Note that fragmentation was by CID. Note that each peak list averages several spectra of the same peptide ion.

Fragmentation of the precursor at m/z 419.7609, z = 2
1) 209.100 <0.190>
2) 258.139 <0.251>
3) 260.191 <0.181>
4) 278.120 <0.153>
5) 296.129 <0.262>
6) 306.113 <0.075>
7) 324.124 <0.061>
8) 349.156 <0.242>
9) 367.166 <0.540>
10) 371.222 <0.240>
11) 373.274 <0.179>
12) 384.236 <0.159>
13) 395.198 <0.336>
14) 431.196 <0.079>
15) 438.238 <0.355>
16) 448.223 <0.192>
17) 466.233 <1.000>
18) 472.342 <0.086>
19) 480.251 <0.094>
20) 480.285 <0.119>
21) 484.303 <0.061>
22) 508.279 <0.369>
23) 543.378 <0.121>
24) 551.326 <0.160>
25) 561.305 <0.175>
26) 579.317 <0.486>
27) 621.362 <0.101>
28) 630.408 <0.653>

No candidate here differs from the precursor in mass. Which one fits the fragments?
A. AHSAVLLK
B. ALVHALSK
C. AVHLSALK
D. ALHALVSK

A (AHSAVLLK).

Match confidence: high, 99%
Peak annotations:
- 260.19: y2
- 373.27: y3
- 472.34: y4
- 543.38: y5
- 630.41: y6
- 384.24: y7(2+)
- 209.10: b2
- 296.13: b3
- 367.17: b4
- 466.23: b5
- 579.32: b6
- 278.12: b3-18
- 349.16: b4-18
- 448.22: b5-18
- 561.31: b6-18
- 438.24: a5
- 551.33: a6
- 258.14: internal SAV
- 371.22: internal SAVL
- 395.20: internal HSAV